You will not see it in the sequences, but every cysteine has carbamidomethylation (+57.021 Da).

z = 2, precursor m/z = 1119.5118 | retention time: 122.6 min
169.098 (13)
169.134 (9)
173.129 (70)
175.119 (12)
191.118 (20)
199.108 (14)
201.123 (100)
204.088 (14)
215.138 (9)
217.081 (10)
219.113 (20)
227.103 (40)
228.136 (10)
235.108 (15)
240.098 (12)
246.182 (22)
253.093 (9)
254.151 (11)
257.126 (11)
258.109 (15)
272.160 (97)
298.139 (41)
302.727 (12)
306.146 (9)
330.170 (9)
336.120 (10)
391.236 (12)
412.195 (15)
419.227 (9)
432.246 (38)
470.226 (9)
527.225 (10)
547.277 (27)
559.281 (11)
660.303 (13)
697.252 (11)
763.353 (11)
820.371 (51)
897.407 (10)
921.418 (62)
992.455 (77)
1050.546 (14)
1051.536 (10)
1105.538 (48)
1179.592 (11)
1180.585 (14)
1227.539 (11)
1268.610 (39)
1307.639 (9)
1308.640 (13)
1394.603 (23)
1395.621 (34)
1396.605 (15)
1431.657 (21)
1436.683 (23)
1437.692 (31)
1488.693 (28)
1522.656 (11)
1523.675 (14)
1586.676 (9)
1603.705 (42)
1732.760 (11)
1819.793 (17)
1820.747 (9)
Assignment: SIAFSEN[+0.9840]GYYLATGSEDGEVK
Confidence: 99%
PTMs: deamidation on N7
Elemental formula: C98H144N22O38
Share of listed intensity explained: 62%
Cleavages seen: 16 of 20
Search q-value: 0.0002
Species: Caenorhabditis elegans
Neutral mass: 2237.009 Da
Peak identities: 201.123 b2 | 272.160 b3 | 992.455 y10 | 173.129 a2 | 921.418 y9 | 820.371 y8 | 1105.538 y11 | 1603.705 y15 | 1268.610 y12 | 432.246 y4 | 1488.693 y14 | 547.277 y5 | 246.182 y2 | 1431.657 y13 | 191.118 AF-CO internal | 219.113 AF internal | 1819.793 y17 | 235.108 FS internal | 391.236 a4 | 1732.760 y16 | 763.353 y7 | 254.151 b3-H2O | 336.120 N[+0.9840]GY internal | 217.081 SE internal | 419.227 b4 | 1586.676 y15-NH3 | 306.146 AFS internal

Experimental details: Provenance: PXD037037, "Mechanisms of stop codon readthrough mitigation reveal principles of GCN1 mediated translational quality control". Organisms in this study: Caenorhabditis elegans and Homo sapiens. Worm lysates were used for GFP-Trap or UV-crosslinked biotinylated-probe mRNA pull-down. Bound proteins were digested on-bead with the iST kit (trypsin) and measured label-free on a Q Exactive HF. The protease used was trypsin. Instrument: Q Exactive HF, HCD.